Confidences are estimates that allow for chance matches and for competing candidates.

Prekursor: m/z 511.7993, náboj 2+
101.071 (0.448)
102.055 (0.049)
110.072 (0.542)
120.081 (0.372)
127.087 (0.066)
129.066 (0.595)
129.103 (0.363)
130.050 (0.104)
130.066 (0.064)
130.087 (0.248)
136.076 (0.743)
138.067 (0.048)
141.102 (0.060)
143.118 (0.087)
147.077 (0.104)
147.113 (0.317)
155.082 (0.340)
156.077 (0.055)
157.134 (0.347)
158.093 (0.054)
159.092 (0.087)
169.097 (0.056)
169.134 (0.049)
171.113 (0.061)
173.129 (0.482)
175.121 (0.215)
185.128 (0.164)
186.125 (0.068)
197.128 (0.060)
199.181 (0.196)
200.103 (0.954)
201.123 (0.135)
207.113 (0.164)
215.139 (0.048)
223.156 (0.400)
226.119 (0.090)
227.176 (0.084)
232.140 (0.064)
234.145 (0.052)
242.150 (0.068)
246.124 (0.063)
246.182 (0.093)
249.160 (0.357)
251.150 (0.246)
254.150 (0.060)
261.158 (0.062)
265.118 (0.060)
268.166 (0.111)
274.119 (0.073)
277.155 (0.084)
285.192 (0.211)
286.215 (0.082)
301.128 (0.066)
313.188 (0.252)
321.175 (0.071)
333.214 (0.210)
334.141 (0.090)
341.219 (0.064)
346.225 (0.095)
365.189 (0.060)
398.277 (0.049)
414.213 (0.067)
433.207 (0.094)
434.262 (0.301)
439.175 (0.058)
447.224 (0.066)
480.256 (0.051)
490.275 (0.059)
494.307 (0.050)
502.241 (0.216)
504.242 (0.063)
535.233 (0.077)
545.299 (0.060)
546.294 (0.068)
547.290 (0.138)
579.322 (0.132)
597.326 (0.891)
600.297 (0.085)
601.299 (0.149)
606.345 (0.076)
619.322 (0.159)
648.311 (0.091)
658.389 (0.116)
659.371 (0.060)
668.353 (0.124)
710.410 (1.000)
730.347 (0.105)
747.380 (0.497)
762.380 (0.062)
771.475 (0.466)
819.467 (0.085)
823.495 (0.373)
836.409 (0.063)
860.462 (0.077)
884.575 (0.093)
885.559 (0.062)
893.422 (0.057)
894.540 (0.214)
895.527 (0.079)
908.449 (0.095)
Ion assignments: {"147.113": "y1 +K", "246.182": "y2 +V", "333.214": "y3 +S", "434.262": "y4 +T", "597.326": "y5 +Y", "710.410": "y6 +I", "823.495": "y7 +L", "894.540": "y8 +A", "129.066": "b2 +GA", "200.103": "b3 +A", "313.188": "b4 +L", "129.103": "y1-H2O", "130.087": "y1-NH3", "101.071": "a2", "285.192": "a4", "136.076": "Imm-Y"}
Assignment: GAALIYTSVK
Estimated confidence: high
Alternatives: none close
Modifications: none
Elemental formula: C47H79N11O14
Precursor mass error: +3.2 ppm
Explained intensity: 41%
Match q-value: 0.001
Precursor neutral mass: 1021.584 Da
Stretches of unproven order: G1-A2

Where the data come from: The protease here was trypsin. Which instrument and fragmentation? Q Exactive and HCD.